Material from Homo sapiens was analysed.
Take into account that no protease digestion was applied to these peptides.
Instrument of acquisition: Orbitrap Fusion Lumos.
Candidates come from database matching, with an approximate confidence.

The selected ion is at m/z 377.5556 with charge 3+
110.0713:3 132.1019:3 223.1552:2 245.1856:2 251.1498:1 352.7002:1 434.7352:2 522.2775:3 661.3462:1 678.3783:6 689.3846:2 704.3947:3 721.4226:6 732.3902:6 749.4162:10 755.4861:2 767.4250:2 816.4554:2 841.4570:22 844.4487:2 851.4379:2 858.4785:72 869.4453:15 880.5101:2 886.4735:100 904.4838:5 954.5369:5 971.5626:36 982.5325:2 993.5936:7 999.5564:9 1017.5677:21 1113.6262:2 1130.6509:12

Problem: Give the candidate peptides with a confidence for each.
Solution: HIRDRAHIL
Posterior probability: 99%

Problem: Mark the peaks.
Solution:
ion	m/z
imm. H	110.0713
y1	132.1019
a2	223.1552
y2	245.1856
b2	251.1498
b7-H2O^2	434.7352
b4	522.2775
b5-NH3	661.3462
b5	678.3783
a6	721.4226
b6-NH3	732.3902
b6	749.4162
a7	858.4785
b7-NH3	869.4453
y7	880.5101
b7	886.4735
a8	971.5626
b8-NH3	982.5325
y8	993.5936
b8	999.5564
p	1130.6509

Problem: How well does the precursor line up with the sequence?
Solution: The m/z calculates to 377.5562, so the error is -1.7 ppm.

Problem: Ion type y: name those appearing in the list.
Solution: y1, y2, y7 and y8.

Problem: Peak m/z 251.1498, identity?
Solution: The ion at m/z 251.1498 is b2, corresponding to the first 2 residues (HI), charge 1+.

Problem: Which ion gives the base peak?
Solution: m/z: 886.4735 | Ion: b7 | Description: the first 7 residues (HIRDRAH), charge 1+